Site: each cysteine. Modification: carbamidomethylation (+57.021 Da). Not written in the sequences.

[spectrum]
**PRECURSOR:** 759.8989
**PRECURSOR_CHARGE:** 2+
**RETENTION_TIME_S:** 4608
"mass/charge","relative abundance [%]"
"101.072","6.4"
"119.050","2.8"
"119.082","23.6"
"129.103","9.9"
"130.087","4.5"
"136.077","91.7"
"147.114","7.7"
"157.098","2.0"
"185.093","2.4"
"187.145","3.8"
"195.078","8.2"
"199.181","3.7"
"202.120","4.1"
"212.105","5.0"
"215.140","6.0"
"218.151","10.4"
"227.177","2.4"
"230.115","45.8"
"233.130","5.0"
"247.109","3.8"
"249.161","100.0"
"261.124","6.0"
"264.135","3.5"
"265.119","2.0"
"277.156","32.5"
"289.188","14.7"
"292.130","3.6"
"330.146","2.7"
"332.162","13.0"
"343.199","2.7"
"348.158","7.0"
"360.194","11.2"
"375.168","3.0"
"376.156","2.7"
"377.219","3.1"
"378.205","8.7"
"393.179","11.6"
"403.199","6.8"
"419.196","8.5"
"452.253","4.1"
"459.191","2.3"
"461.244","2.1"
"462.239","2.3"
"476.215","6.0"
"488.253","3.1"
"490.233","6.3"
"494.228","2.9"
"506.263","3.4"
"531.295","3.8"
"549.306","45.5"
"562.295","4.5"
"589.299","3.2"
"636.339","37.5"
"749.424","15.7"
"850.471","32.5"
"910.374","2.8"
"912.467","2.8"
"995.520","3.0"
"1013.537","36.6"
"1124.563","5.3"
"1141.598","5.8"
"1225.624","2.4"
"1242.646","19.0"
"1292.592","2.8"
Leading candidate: YITQYTISPYAAK [0.99]
Mods: none
Elemental formula: C72H107N15O21
Intensity explained: 89%
Backbone bonds with an ion: 11 of 12
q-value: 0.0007
From protein: Cytochrome b-c1 complex subunit 8, mitochondrial (QCR8, A0A1D8PHA2)
Species: Candida albicans
Neutral mass: 1517.783 Da
Order not fixed by the main ion series: Y1-I2
Assignments: 147.11 -> y1+ | 218.15 -> y2+ | 289.19 -> y3+ | 452.25 -> y4+ | 549.31 -> y5+ | 636.34 -> y6+ | 749.42 -> y7+ | 850.47 -> y8+ | 1013.54 -> y9+ | 1141.60 -> y10+ | 1242.65 -> y11+ | 277.16 -> b2+ | 378.21 -> b3+ | 506.26 -> b4+ | 129.10 -> y1-H2O+ | 130.09 -> y1-NH3+ | 995.52 -> y9-H2O+ | 1124.56 -> y10-NH3+ | 562.30 -> y10-H2O++ | 1225.62 -> y11-NH3+ | 360.19 -> b3-H2O+ | 488.25 -> b4-H2O+ | 249.16 -> a2+ | 157.10 -> int(SP-CO) | 185.09 -> int(SP) | 187.15 -> int(IT-CO) | 202.12 -> int(TQ-CO) | 212.11 -> int(TQ-H2O) | 215.14 -> int(IT) | 230.12 -> int(TQ) | 233.13 -> int(PY-CO) | 247.11 -> int(YT-H2O) | 261.12 -> int(PY) | 264.14 -> int(QY-CO) | 265.12 -> int(YT) | 292.13 -> int(QY) | 330.15 -> int(SPY-H2O) | 332.16 -> int(PYA) | 343.20 -> int(ITQ) | 348.16 -> int(SPY) | 375.17 -> int(TQY-H2O) | 393.18 -> int(TQY) | 403.20 -> int(PYAA) | 419.20 -> int(SPYA) | 461.24 -> int(ISPY) | 494.23 -> int(TQYT) | 101.07 -> Imm-Q | 136.08 -> Imm-Y

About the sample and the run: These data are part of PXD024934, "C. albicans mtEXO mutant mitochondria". Species of origin: Candida albicans. Recorded for this sample: material: isolated mitochondria; extract: FASP trypsin digest. Proteins were digested with trypsin. The instrument was LTQ Orbitrap Elite, and the fragmentation method was HCD.